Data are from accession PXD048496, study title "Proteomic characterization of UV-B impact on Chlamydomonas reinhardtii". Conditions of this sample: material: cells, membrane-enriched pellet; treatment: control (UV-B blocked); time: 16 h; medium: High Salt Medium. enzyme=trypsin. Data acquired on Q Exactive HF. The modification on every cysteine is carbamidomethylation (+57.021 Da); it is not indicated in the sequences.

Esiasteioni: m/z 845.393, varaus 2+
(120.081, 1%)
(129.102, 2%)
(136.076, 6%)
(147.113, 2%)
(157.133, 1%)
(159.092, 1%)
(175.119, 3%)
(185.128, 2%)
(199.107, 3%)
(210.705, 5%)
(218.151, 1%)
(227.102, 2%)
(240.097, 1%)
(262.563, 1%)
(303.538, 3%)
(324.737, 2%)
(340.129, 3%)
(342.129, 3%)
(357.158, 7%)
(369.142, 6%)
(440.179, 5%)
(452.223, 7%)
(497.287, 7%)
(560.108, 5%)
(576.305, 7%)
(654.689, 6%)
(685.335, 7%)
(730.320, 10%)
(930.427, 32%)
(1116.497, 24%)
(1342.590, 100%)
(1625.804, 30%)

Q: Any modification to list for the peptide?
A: No reportable modification.

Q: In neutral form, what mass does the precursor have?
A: That works out to 1688.771 Da: (m/z − 1.00728) × 2.

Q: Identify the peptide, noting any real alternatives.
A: ALYPEDASIYDNYR, 99%

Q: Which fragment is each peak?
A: [(136.076, "imm(Y)"), (157.133, "a2"), (175.119, "y1"), (185.128, "b2"), (199.107, "PE-CO internal"), (227.102, "PE internal"), (342.129, "PED internal"), (452.223, "y3"), (730.320, "y5"), (930.427, "y7"), (1116.497, "y9"), (1342.590, "y11")]

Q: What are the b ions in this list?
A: b2.

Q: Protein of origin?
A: Uncharacterized protein (CHLRE_17g708750v5, A0A2K3CPG2), residues 293 to 306.

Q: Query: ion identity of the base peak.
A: m/z 1342.590 is assigned as y11, that is, the last 11 residues (PEDASIYDNYR), charge 1+.